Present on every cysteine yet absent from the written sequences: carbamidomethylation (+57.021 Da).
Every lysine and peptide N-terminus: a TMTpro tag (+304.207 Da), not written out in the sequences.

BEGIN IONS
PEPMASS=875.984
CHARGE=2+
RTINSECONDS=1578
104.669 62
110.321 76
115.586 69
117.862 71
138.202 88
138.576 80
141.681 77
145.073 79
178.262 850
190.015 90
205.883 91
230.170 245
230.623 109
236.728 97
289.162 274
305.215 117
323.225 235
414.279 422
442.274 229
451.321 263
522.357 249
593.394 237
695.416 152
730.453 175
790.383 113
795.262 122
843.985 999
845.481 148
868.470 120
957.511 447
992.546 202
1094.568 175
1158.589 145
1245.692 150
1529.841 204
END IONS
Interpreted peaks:
  451.32 y1+ +K
  522.36 y2+ +A
  593.39 y3+ +A
  730.45 y4+ +H
  845.48 y5+ +D
  992.55 y6+ +F
  442.27 b1+ +H
  1245.69 y9-CH4SO+
  695.42 b4-CH4SO+
  957.51 b6-CH4SO+
  1094.57 b7-CH4SO+
  414.28 a1+
  843.99 p-CH4SO++
  305.22 tag ion
Candidates, best first: {"HM[Oxidation]GLFDHAAK": 0.99}
Mods: oxidation on M2; Molecular formula: C66[13C]14H125N17[15N]4O20S; Calculated mass: 1749.9482 Da; Matched intensity: 55%; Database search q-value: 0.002; Source protein: Isocitrate dehydrogenase [NAD] subunit alpha, mitochondrial (Idh3a, Q9D6R2); Location: 317-326; Protein's organism: Mus musculus; Observed mass: 1749.953 Da

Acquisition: Taxonomy: Mus musculus. Proteins were digested with trypsin. Acquired on Orbitrap Fusion Lumos with HCD.